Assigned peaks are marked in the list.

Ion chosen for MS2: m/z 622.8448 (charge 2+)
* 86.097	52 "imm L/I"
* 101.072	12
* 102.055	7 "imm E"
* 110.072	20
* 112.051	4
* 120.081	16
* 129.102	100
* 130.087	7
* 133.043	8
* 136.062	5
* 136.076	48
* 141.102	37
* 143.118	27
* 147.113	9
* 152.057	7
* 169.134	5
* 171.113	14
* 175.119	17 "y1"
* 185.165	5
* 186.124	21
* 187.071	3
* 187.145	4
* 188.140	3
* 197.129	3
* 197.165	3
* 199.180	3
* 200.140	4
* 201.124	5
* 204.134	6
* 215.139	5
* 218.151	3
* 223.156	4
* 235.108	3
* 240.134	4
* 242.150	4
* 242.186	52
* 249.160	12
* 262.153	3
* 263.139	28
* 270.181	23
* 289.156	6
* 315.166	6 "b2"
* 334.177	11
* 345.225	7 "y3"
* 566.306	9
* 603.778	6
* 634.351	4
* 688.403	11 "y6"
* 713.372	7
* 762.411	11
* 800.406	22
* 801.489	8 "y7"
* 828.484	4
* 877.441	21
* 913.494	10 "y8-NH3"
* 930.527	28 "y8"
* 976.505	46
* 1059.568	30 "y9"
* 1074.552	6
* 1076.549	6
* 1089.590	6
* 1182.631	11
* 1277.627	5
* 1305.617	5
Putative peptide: K(cam)EELTLEGIR
Confidence: 0.75
Alternative assignments: (cam)-KEELTLEGIR (0.15)

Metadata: The sample was sourced from Mus musculus. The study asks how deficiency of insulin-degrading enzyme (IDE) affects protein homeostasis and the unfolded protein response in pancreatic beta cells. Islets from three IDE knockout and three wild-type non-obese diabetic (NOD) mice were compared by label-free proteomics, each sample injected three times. The sample: strain: NOD; material: pancreatic islets. Cleavage enzyme: trypsin. What were the spectra measured on? timsTOF. Where isotope peaks gave a fragment's charge, it was converted to its singly charged m/z.